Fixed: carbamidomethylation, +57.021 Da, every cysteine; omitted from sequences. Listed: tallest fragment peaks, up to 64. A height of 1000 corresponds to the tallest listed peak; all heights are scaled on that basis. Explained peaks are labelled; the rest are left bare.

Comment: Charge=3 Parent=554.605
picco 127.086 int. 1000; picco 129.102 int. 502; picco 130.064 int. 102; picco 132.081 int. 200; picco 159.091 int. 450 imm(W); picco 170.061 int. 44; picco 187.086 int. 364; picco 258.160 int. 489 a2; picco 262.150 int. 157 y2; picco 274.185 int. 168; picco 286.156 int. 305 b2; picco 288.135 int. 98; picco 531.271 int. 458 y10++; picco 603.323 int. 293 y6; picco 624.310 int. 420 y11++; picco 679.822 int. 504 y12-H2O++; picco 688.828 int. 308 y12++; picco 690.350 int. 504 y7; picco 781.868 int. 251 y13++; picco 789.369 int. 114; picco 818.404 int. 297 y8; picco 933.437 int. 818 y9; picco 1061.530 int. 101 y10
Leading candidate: VWEWKDQSGGNISR, probability 99%
Mods: none
Calculated monoisotopic mass: 1660.7958 Da
Share of listed intensity explained: 67%
Bond coverage: 9 of 13
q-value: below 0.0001
Source protein: Valine--tRNA ligase (valS, Q88P76)
Protein positions: 111-124
Protein's organism: Pseudomonas putida
Observed mass: 1660.793 Da

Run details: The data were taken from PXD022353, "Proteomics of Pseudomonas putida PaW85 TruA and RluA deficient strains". The sample was obtained from Pseudomonas putida KT2440. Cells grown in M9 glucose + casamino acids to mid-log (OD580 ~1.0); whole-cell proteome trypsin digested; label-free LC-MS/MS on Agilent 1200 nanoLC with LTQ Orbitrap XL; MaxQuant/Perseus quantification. Sample conditions: strain: PaW85 (KT2440 isogenic); material: whole cells; genotype: wild type; medium: M9 glucose + casamino acids; time: mid-log phase. Protein digestion was performed with trypsin. Analysis was carried out on LTQ Orbitrap XL.